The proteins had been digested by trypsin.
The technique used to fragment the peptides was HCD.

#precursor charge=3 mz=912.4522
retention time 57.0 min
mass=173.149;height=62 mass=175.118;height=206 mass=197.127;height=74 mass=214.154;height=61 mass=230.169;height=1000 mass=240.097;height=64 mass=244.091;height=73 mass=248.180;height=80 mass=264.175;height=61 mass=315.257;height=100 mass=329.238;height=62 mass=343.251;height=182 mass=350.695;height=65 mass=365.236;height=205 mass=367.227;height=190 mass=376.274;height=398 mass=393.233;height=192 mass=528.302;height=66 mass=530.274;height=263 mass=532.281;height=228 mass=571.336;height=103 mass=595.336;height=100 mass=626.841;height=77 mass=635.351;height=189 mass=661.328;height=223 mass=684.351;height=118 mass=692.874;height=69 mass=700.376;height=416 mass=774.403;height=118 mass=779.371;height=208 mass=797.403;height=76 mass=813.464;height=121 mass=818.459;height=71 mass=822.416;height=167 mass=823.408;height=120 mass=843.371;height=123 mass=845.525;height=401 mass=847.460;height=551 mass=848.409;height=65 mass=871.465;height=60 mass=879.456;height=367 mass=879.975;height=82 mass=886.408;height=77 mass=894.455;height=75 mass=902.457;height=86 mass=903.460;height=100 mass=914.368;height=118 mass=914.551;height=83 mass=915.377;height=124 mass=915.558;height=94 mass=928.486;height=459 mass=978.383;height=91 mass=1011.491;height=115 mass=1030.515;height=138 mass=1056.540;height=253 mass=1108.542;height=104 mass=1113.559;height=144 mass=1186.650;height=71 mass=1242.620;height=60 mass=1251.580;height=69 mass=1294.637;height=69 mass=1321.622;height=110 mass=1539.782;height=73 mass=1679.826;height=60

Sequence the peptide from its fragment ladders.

With m/z 912.4522 and charge 3+, the precursor has a neutral mass of 2734.335 Da.

y ladder, starting at 19.018 for water plus a proton, read from the C-terminus:
y1 175.118: +156.100 = R
y? 532.281: +357.163 = a gap that this step does not resolve
y? 661.328: +129.047 = E
y? 774.403: +113.075 = L/I
y? 902.457: +128.054 = Q
y? 1030.515: +128.058 = Q
From the last y ion to the whole peptide (MH+): 1704.83 = a gap that this step does not resolve

b ladder from the N-terminus, baseline proton = 1.007:
b1 343.251: +342.244 = L/I with the terminal +229.16
b3 571.336: +228.085 = perhaps M + P, or N + N (order unknown)
b4 700.376: +129.040 = E
b5 813.464: +113.088 = L/I
b6 928.486: +115.022 = D
b7 1056.540: +128.054 = Q

b 1056.540 plus y 1030.515 differs from the neutral mass plus two protons by 649.29 = a gap that this step does not resolve

The steps fix [TMT6plex]-L[gap 228.085]ELDQ[gap 649.29]QQLE[gap 357.163]R, where a mass stands for residues that they leave open. Each L may be isoleucine.

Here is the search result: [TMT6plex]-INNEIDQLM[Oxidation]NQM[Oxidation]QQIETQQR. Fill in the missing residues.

228.085 = NN (calculated 228.086)
649.29 = LM[Oxidation]NQM[Oxidation] (calculated 649.256)
357.163 = TQQ (calculated 357.165)
The whole peptide comes to 2734.322 Da, against 2734.335 measured.

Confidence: 0.90
Fragment matches:
230.169  tag ion
928.486  b6
700.376  b4
1056.540  b7
532.281  y4
661.328  y5
175.118  y1
343.251  b1
1113.559  y9-CH4SO
1030.515  y8
813.464  b5
774.403  y6
571.336  b3
315.257  a1
902.457  y7